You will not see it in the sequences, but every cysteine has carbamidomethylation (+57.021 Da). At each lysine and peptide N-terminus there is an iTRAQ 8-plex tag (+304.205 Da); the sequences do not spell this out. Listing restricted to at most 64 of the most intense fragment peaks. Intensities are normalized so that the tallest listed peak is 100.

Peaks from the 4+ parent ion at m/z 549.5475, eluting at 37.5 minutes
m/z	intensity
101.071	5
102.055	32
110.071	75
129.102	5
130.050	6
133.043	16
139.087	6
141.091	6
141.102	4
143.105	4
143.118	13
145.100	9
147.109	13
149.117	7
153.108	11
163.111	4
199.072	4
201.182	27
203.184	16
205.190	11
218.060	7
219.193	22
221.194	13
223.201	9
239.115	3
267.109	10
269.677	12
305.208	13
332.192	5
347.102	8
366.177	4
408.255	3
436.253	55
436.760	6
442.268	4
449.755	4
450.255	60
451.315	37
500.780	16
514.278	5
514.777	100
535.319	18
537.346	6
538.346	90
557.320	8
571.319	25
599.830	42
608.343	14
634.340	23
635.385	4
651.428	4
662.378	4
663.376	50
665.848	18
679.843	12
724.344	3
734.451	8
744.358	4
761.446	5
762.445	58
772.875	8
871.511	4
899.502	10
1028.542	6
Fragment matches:
| m/z | ion |
|---|---|
| 451.315 | y1 +K |
| 538.346 | y2 +S |
| 269.677 | y2(2+) |
| 651.428 | y3 +I |
| 436.253 | b1 +M |
| 535.319 | b2 +V |
| 663.376 | b3 +Q |
| 762.445 | b4 +V |
| 899.502 | b5 +H |
| 450.255 | b5(2+) |
| 1028.542 | b6 +E |
| 514.777 | b6(2+) |
| 571.319 | b7(2+) +L |
| 599.830 | b8(2+) +G |
| 679.843 | b9(2+) +C |
| 744.358 | b10(2+) +E |
| 772.875 | b11(2+) +G |
| 408.255 | a1 |
| 635.385 | a3 |
| 734.451 | a4 |
| 871.511 | a5 |
| 218.060 | int(GC) |
| 239.115 | int(HE-CO) |
| 267.109 | int(HE) |
| 347.102 | int(GCE) |
| 366.177 | int(VHE) |
| 101.071 | imm Q |
| 102.055 | imm E |
| 110.071 | imm H |
| 133.043 | imm C(cam) |
Best hit: MVQVHELGCEGISK, probability 99%
Elemental formula: C80[13C]14H159N25[15N]2O28S2
Error: -4.1 ppm
Matched intensity: 70%
Cleavages seen: 13 of 13
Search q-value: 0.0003
Precursor neutral mass: 2194.161 Da
Order not shown by the fragments: none

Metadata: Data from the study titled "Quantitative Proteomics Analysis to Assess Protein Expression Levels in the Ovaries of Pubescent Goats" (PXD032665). The sample was taken from Capra hircus. Sample conditions: strain: Anhui white goat; material: ovary; itraq mix: prepubertal and pubertal ovaries. Proteolysis: trypsin. Acquisition instrument: Q Exactive HF.